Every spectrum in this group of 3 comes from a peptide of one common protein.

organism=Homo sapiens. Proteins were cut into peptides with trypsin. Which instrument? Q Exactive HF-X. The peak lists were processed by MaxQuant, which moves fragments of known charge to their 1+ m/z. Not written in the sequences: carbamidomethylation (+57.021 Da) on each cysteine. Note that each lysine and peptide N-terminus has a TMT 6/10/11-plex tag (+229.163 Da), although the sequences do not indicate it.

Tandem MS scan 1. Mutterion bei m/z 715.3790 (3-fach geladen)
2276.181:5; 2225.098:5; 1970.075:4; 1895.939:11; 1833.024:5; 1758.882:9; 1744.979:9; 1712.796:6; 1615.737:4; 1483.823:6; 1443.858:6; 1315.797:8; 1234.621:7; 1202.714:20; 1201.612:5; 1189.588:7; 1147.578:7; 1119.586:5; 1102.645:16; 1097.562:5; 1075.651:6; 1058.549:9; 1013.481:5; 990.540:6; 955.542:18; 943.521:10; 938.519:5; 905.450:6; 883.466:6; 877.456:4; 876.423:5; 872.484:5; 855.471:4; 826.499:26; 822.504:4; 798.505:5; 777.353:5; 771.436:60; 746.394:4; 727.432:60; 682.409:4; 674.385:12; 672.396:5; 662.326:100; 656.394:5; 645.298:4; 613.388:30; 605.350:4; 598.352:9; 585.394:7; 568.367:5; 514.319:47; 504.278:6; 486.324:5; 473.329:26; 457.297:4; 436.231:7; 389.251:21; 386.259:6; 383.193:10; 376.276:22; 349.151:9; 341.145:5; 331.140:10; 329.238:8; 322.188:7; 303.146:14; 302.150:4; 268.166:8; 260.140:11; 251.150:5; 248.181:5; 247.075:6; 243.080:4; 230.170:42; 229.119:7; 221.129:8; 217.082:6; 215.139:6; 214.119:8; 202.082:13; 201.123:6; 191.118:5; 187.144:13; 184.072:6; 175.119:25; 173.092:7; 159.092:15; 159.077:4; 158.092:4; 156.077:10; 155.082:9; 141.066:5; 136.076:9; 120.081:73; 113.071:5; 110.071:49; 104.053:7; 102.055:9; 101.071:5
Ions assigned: y1 +R 175.119, y3 +LT 389.251, y4 +D 504.278, y6 +GI 674.385, y7 +P 771.436, y8 +T 872.484, y9 +A 943.521, y10 +D 1058.549, y11 +M 1189.588, y16 1758.882, b1 +V 329.238, b2 +G 386.259, b3 +Q 514.319, b4 +V 613.388, b5 +N 727.432, b6 +V 826.499, b7 +E 955.542, b9 +MD 1201.612, y1-NH3 158.092, b7-NH3 938.519, a3 486.324, a4 585.394, a6 798.505, int PGI 268.166, int PGID 383.193, Imm-Q 101.071, Imm-E 102.055, Imm-M 104.053, intact tag 230.170
Top hit: VGQVNVEMDATPGIDLTR
Confidence: confident, 99%
Runners-up: none

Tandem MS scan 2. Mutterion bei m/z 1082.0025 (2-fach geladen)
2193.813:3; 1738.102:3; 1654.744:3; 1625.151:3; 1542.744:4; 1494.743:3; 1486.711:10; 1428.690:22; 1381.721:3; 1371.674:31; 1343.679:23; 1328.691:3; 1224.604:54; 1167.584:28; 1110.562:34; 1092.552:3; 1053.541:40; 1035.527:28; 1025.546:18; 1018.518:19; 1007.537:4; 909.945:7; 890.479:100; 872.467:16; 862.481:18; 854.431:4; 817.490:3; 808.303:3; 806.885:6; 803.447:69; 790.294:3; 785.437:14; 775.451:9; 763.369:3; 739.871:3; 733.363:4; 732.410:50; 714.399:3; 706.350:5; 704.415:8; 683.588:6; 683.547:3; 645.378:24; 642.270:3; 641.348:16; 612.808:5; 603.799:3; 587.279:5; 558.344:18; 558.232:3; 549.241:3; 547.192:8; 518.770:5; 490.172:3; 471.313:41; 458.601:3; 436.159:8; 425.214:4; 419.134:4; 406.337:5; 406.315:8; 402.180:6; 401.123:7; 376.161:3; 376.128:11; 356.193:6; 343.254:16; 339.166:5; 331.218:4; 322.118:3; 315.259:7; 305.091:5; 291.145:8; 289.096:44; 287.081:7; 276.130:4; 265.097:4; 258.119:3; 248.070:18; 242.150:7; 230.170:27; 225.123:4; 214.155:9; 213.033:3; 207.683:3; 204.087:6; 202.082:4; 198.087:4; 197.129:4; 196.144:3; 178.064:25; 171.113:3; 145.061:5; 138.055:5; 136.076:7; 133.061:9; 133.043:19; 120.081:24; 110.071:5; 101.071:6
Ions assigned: y2 +GG 133.061, b1 +L 343.254, b2 +Q 471.313, b3 +S 558.344, b4 +S 645.378, b5 +S 732.410, b6 +A 803.447, b7 +S 890.479, b8 +Y 1053.541, b9 +G 1110.562, b10 +G 1167.584, b11 +G 1224.604, b12 +F 1371.674, b13 +G 1428.690, b15 +GG 1542.744, y4-H2O 356.193, b5-H2O 714.399, b6-H2O 785.437, b7-H2O 872.467, b8-H2O 1035.527, b9-H2O 1092.552, a1 315.259, a5 704.415, a6 775.451, a7 862.481, a8 1025.546, a12 1343.679, int GS 145.061, int LG 171.113, int GGS 202.082, int QL-CO 214.155, int QL 242.150, int SC 248.070, int GSC-H2O 287.081, int CQ 289.096, int GSC 305.091, int SCQ 376.128, int CQL 402.180, Imm-Q 101.071, Imm-F 120.081, Imm-C(cam) 133.043, Imm-Y 136.076, intact tag 230.170
Top hit: LQSSSASYGGGFGGGSCQLGG
Confidence: confident, 99%
Runners-up: none

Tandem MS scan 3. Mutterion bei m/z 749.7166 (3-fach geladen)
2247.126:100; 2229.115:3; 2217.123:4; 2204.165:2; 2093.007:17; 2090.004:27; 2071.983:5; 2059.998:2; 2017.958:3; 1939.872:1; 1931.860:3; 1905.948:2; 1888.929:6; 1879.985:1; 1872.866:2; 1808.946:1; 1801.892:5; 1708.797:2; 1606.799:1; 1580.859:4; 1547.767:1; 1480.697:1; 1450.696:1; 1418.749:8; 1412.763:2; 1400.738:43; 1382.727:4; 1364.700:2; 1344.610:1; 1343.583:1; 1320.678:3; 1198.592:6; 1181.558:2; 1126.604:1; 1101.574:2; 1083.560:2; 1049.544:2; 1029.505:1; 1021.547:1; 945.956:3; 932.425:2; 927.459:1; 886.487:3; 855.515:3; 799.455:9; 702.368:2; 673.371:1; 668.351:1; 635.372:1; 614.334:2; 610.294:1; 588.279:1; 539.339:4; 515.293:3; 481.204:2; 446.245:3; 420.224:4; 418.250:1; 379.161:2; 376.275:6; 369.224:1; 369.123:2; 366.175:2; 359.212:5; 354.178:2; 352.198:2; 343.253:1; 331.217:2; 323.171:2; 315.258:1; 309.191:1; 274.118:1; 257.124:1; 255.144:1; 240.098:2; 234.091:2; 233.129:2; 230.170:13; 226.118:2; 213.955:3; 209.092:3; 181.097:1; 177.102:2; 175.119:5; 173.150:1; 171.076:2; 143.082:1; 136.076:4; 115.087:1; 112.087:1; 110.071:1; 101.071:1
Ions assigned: y1 +K 376.275, y2 +Y 539.339, y4 +PY 799.455, y5 +S 886.487, y6 +Y 1049.544, y8 +RD 1320.678, y13 1801.892, y14 +S 1888.929, b1 +Q[Deamidated] 359.212, b2 +S 446.245, b4 +PA 614.334, b7 +SPE 927.459, b8 +R 1083.560, b9 +D 1198.592, b13 1708.797, b9-NH3 1181.558, a1 331.217, a2 418.250, prec 2247.126, Imm-R-NH3 112.087, Imm-Y 136.076, intact tag 230.170
Top hit: Q[Deamidated]SPASPERDYSPYYK
Confidence: confident, 99%
Runners-up: none

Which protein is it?
Keratin, type I cytoskeletal 13 (KRT13, P13646).

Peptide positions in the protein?
LQSSSASYGGGFGGGSCQLGG (5-25), QSPASPERDYSPYYK (143-157), VGQVNVEMDATPGIDLTR (255-272).

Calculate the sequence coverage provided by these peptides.
54 of 458 residues; coverage 12%.